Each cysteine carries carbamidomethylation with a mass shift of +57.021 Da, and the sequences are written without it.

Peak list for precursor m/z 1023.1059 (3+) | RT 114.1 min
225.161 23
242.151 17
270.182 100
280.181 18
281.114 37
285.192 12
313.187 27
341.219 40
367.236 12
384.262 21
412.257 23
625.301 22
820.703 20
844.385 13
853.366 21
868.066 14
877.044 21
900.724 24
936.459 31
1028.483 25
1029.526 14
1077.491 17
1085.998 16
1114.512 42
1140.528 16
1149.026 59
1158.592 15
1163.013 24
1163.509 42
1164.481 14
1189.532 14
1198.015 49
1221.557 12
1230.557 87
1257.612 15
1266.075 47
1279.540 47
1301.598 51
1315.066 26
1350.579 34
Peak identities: 242.151 [int VAA], 270.182 [b3], 280.181 [y2], 341.219 [b4], 384.262 [a5], 412.257 [b5], 625.301 [y5], 936.459 [y15^2+], 1028.483 [y17-H3PO4^2+], 1085.998 [y18-H3PO4^2+], 1114.512 [y19-H3PO4^2+], 1158.592 [y9], 1163.509 [y19^2+], 1198.015 [y20-H3PO4^2+], 1279.540 [y21-H3PO4^2+], 1315.066 [y22-H3PO4^2+], 1350.579 [y23-H3PO4^2+]
Putative peptide: GLVAAYS(+79.97)GDS(+79.97)DNEEELVER(+6.02)LESEEEK(+4.03)
Assignment confidence: fairly high
Modifications: phosphorylation on S7, phosphorylation on S10, a heavy SILAC label on R19 and a SILAC label on K26; Precursor mass error: +2.7 ppm; Share of listed intensity explained: 49%; Backbone bonds with an ion: 8 of 25; From protein: RNA-binding protein 5 (RBM5, P52756); Taxon: Homo sapiens; Neutral mass: 3066.296 Da; Order not fixed by the main ion series: G1-V3, Y6-S7, G8-D11, N12-V17, E18-E21, S22-E24, E25-K26

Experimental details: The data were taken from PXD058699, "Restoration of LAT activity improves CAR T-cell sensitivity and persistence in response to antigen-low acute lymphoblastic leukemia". The sample was sourced from Homo sapiens. Experimental condition: strain: Jurkat (CD22BBz CAR clone) co-incubated with NALM6; material: cells; time: 15 min co-incubation; extract: phosphopeptides (TiO2 and Fe-NTA enrichment); fraction: high pH fraction 6. Protein cleavage by trypsin. Instrument: Q Exactive HF-X; fragmentation: HCD.